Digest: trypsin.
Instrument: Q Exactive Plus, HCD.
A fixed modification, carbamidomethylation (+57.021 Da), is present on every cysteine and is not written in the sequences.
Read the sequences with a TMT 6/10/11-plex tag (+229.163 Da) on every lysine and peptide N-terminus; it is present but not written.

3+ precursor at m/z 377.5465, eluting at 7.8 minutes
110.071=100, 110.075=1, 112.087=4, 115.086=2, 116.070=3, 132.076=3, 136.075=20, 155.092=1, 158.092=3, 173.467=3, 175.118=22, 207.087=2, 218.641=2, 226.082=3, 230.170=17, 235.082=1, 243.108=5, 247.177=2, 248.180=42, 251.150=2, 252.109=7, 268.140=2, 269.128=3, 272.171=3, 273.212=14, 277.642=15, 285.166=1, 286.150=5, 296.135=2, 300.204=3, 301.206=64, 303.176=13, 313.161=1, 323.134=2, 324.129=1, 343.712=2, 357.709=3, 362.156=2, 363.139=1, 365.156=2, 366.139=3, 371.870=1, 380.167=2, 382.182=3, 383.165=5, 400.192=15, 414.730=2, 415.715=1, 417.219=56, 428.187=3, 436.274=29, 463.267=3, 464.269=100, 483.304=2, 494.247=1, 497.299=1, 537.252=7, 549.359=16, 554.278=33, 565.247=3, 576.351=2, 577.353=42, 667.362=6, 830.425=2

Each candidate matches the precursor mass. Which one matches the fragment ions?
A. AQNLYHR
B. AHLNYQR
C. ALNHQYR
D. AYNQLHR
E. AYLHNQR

E
Count of matched b and y ions: 4 for A, 6 for B, 4 for C, 6 for D and 13 for E.

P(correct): 99%
Annotation: 110.071 -> imm(H) | 112.087 -> imm(R-NH3) | 136.075 -> imm(Y) | 158.092 -> y1-NH3 | 175.118 -> y1 | 230.170 -> intact tag | 243.108 -> internal-NQ | 251.150 -> internal-LH | 252.109 -> internal-HN | 269.128 -> y4-NH3++ | 273.212 -> a1 | 277.642 -> y4++ | 285.166 -> y2-H2O | 286.150 -> y2-NH3 | 301.206 -> b1 | 303.176 -> y2 | 357.709 -> b4++ | 371.870 -> precursor-NH3+++ | 380.167 -> internal-HNQ | 400.192 -> y3-NH3 | 414.730 -> b5++ | 415.715 -> y6++ | 417.219 -> y3 | 436.274 -> a2 | 464.269 -> b2 | 537.252 -> y4-NH3 | 549.359 -> a3 | 554.278 -> y4 | 577.353 -> b3 | 667.362 -> y5 | 830.425 -> y6